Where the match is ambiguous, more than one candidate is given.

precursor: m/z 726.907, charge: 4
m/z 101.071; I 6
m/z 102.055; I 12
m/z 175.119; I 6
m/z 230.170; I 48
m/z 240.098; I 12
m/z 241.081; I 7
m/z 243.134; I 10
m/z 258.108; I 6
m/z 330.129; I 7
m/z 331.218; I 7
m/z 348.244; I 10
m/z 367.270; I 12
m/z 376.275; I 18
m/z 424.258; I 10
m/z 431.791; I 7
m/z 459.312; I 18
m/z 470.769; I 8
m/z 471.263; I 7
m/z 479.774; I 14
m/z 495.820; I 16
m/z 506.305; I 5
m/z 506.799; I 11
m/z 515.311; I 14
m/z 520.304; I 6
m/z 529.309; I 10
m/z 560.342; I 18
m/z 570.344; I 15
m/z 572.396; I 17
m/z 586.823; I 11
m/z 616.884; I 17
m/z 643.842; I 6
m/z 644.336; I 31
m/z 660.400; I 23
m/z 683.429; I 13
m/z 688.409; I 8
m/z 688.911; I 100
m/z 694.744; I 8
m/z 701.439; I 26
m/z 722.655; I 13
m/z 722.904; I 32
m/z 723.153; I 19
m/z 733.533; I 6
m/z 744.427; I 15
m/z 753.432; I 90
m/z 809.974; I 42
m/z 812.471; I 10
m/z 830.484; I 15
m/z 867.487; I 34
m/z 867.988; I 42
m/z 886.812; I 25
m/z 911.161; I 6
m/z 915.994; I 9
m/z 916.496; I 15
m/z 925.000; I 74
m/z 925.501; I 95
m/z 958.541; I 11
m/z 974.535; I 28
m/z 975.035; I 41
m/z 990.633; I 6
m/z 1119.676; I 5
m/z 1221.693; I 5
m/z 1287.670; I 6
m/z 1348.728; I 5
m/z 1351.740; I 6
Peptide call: TK[+229.1629]LEQQVDDLEGSLEQEK[+229.1629]K[+229.1629]
Probability correct: 0.99
PTMs: a TMT 6/10/11-plex tag on K2, a TMT 6/10/11-plex tag on K18 and a TMT 6/10/11-plex tag on K19; Elemental formula: C117[13C]12H217N28[15N]3O43; Intensity explained: 79%; Cleavages seen: 16 of 18; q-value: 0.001; Neutral mass: 2903.599 Da; Order not fixed by the main ion series: T1-K2
Fragment assignments:
  376.275 y1
  733.533 y2
  367.270 y2^2
  431.791 y3^2
  990.633 y4
  495.820 y4^2
  1119.676 y5
  560.342 y5^2
  616.884 y6^2
  660.400 y7^2
  688.911 y8^2
  753.432 y9^2
  809.974 y10^2
  867.487 y11^2
  925.000 y12^2
  974.535 y13^2
  459.312 b2
  572.396 b3
  701.439 b4
  643.842 b9^2
  744.427 y9-H2O^2
  915.994 y12-H2O^2
  683.429 b4-H2O
  812.471 b5-NH3
  470.769 b6-NH3^2
  520.304 b7-NH3^2
  722.655 parent-NH3^4
  240.098 internal EQ-H2O
  243.134 internal LE
  258.108 internal EQ
  330.129 internal VDD
  101.071 immonium Q
  102.055 immonium E
  230.170 cleaved tag
  722.904 parent-NH3^4 M+1
  723.153 parent-NH3^4 M+2
  867.988 y11^2 M+1
  916.496 y12-H2O^2 M+1
  925.501 y12^2 M+1
  975.035 y13^2 M+1

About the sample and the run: Sample: Mus musculus. The digest was prepared with trypsin. Data acquired on Orbitrap Fusion Lumos.